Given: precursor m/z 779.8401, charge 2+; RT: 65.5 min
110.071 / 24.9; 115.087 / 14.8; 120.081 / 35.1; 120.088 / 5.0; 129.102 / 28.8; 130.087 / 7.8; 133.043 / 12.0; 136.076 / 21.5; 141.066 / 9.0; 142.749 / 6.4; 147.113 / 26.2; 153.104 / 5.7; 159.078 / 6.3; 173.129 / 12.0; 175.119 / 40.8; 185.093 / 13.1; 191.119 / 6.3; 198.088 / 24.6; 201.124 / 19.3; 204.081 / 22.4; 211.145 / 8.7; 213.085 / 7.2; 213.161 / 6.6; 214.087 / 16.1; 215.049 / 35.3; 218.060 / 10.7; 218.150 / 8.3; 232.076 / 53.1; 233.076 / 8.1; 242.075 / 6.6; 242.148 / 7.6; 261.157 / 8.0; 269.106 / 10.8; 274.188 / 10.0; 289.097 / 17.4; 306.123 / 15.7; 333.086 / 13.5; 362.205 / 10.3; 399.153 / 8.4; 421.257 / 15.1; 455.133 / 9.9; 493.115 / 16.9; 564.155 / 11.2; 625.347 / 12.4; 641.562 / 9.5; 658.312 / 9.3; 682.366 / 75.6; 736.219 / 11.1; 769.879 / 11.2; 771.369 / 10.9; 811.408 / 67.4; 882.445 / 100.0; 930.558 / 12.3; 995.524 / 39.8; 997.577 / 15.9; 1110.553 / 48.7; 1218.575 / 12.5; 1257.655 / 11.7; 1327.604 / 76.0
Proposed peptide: AC(+57.02)GC(+57.02)DLAEGGFFVR
ID confidence: very high
Monoisotopic mass: 1557.6704 Da | Share of listed intensity explained: 57% | Backbone bonds with an ion: 11 of 13 | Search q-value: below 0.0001 | Source protein: Actin-binding LIM protein 2 (Ablim2, Q8BL65) | Position in protein: 52-65 | Neutral mass: 1557.666 Da | Order not fixed by the main ion series: A1-C2, G10-F11
Assignments: imm(F) 120.08, imm(C(cam)) 133.04, y1 175.12, a2 204.08, int(C(+57.02)G) 218.06, b2 232.08, y2 274.19, b3 289.10, int(GC(+57.02)D) 333.09, y3 421.26, int(C(+57.02)GC(+57.02)D) 493.12, b5 564.16, y5 625.35, y6 682.37, y7 811.41, y8 882.45, y9 995.52, y10 1110.55, y12 1327.60

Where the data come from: Source species: Mus musculus. Sample conditions: material: brain tryptic digest; dose: 100 ng peptide injected. Proteolysis was carried out with trypsin. For these measurements the instrument was Q Exactive and fragmentation was done by HCD.